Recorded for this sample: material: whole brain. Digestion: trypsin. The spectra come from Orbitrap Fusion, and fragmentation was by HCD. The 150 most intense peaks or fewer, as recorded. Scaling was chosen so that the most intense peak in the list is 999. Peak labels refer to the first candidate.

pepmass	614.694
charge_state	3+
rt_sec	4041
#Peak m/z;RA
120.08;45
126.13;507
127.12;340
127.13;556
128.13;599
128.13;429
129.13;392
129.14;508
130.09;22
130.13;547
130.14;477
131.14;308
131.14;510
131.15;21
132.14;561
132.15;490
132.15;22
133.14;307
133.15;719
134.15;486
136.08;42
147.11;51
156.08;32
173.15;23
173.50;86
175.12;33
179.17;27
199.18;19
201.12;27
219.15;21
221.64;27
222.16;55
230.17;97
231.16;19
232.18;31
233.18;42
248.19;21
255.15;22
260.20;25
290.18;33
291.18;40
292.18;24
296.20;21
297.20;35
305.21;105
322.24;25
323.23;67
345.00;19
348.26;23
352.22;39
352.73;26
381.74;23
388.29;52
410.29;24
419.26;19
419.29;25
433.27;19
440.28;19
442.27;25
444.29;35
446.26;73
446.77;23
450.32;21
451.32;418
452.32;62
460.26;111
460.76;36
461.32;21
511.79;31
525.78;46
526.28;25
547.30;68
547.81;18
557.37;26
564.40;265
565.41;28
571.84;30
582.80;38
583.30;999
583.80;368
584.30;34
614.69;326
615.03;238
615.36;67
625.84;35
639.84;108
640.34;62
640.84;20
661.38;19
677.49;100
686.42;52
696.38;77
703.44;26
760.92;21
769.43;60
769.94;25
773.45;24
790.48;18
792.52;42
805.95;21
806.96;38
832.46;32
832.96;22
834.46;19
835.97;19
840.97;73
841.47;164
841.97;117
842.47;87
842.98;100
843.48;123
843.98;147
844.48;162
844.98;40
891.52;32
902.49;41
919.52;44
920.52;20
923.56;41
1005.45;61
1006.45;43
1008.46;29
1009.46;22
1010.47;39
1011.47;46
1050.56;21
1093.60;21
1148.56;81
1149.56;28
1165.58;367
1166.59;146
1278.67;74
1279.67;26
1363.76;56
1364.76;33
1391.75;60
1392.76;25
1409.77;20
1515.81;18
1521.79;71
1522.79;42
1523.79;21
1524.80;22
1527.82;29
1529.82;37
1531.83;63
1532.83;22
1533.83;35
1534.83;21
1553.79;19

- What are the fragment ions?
  y1+: 451.32
y2+: 564.40
y3+: 677.49
y4+: 792.52
y5+: 923.56
b1+: 461.32
b1++: 231.16
b3+: 703.44
b3++: 352.22
b4+: 790.48
b5+: 919.52
b5++: 460.26
b6+: 1050.56
b6++: 525.78
b7+: 1165.58
b7++: 583.30
b8+: 1278.67
b8++: 639.84
b9+: 1391.75
b9++: 696.38
y8-H2O++: 625.84
y9-H2O+: 1363.76
b2-NH3+: 557.37
b3-NH3+: 686.42
b4-NH3+: 773.45
b5-NH3+: 902.49
b7-NH3+: 1148.56
a5+: 891.52
p+++: 614.69
whole tag: 305.21
reporter: 126.13
reporter: 127.12
reporter: 127.13
reporter: 128.13
reporter: 128.13
reporter: 129.13
reporter: 129.14
reporter: 130.13
reporter: 130.14
reporter: 131.14
reporter: 131.14
reporter: 131.15
reporter: 132.14
reporter: 132.15
reporter: 132.15
reporter: 133.14
reporter: 133.15
reporter: 134.15
b3++ 13C: 352.73
y1+ 13C: 452.32
b5++ 13C: 460.76
b6++ 13C: 526.28
y2+ 13C: 565.41
b7++ 13C: 583.80
b7++ 13C2: 584.30
p+++ 13C: 615.03
p+++ 13C2: 615.36
b8++ 13C: 640.34
b8++ 13C2: 640.84
b5+ 13C: 920.52
b7-NH3+ 13C: 1149.56
b7+ 13C: 1166.59
b8+ 13C: 1279.67
y9-H2O+ 13C: 1364.76
b9+ 13C: 1392.76

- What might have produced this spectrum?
  (tmtpro)-RLESEMDILK(tmtpro) - 0.99

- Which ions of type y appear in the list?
  y1, y2, y3, y4 and y5.